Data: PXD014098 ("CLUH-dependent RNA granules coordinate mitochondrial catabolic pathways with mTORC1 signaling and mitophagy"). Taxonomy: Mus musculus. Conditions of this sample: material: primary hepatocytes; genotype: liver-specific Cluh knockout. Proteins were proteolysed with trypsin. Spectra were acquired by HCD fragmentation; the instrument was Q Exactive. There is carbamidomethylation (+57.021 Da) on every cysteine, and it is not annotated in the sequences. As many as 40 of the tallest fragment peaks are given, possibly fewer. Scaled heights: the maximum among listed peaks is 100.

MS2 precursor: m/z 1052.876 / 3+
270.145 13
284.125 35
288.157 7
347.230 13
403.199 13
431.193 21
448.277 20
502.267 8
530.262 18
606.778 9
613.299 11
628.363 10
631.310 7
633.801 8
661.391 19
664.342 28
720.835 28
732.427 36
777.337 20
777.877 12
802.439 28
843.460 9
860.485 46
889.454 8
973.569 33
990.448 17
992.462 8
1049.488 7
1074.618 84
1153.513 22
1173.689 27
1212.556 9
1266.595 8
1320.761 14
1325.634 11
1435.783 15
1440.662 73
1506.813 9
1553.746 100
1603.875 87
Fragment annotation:
mz,ion
347.230,y3 +SIK
448.277,y4 +T
661.391,y6 +NV
732.427,y7 +A
860.485,y8 +Q
973.569,y9 +L
1074.618,y10 +T
1173.689,y11 +V
1320.761,y12 +F
1435.783,y13 +D
1506.813,y14 +A
1603.875,y15 +P
802.439,y15++
288.157,b3 +SSI
664.342,b6 +YGR
889.454,b9 +PGA
1049.488,b10 +C
1212.556,b11 +Y
606.778,b11++
1325.634,b12 +I
1440.662,b13 +D
720.835,b13++
1553.746,b14 +I
992.462,b18++
843.460,y8-NH3
270.145,b3-H2O
284.125,internal PAD
431.193,internal PADF
530.262,internal PADFV
631.310,internal PADFVT
Best hit: SSIYGRPGACYIDIPADFVTLQANVTSIK (secure)
PTMs: only the fixed ones
Monoisotopic mass: 3155.5961 Da
Explained intensity: 86%
Cleavages seen: 19 of 28
Protein: 2-hydroxyacyl-CoA lyase 1 (Hacl1, Q9QXE0)
Protein positions: 160-188
Species: Mus musculus
Residues whose order the peaks leave open: S1-I3, Y4-R6, P7-A9, N24-V25, S27-K29